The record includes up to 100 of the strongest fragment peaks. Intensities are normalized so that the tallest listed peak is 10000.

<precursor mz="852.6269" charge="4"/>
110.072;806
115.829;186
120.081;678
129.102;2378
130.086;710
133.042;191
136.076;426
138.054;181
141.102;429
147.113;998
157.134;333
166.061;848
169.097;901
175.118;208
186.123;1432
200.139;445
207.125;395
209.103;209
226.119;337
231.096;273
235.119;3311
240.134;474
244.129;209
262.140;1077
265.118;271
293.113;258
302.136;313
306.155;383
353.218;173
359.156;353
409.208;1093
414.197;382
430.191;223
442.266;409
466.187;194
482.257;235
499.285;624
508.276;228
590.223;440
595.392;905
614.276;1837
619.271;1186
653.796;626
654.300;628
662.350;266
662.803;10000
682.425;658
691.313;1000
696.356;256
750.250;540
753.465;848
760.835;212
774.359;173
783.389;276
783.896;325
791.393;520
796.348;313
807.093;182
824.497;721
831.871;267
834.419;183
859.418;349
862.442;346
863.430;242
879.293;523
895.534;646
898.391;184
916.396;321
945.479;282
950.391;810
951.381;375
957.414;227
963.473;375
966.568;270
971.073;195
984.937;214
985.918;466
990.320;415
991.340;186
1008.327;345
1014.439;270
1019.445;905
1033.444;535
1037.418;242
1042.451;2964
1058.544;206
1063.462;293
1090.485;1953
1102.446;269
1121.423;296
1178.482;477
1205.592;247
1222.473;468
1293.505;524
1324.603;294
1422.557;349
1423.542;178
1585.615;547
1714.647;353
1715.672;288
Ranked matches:
1. [+57.0215]-LAKEYEATLEEC[+57.0215]C[+57.0215]AKDDPHAC[+57.0215]YSTVFDK: 0.65
2. LAK[+57.0215]EYEATLEEC[+57.0215]C[+57.0215]AKDDPHAC[+57.0215]YSTVFDK: 0.05
The fragments leave the site open.
Measured neutral mass: 3406.478 Da
Peak labels (first sequence): 662.803 (y11++); 235.119 (internal PH); 1042.451 (b17++); 129.102 (y1-H2O); 1090.485 (y9); 614.276 (y10++); 409.208 (y3); 262.140 (y2); 147.113 (y1); 1019.445 (y8); 110.072 (H immonium); 130.086 (y1-NH3); 120.081 (F immonium); 654.300 (y11-H2O++ isotope); 653.796 (y11-H2O++); 499.285 (b4); 1033.444 (b17-H2O++); 791.393 (b6); 200.139 (internal AK); 136.076 (Y immonium); 207.125 (internal PH-CO); 306.155 (internal PHA); 963.473 (b8); 359.156 (internal KDD); 859.418 (y7); 302.136 (internal EAT); 1324.603 (y11); 265.118 (internal EY-CO); 662.350 (b5); 293.113 (internal EY); 696.356 (y6); 1037.418 (y17++); 482.257 (b4-NH3); 508.276 (y4); 957.414 (y16++); 430.191 (internal AKDD); 984.937 (b16++); 244.129 (y2-H2O); 209.103 (internal HA); 1058.544 (b9-H2O); 466.187 (internal PHAC[+57.0215]); 133.042 (C(cam) immonium); 353.218 (b3-NH3)

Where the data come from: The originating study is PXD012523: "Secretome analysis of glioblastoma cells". Organism: Homo sapiens. Sample conditions: strain: LN308 glioblastoma cell line; material: conditioned medium (secretome); medium: serum-free DMEM; extract: ethanol-precipitated proteins, tryptic digest. Protease for the digest: trypsin. Measured on Q Exactive (HCD).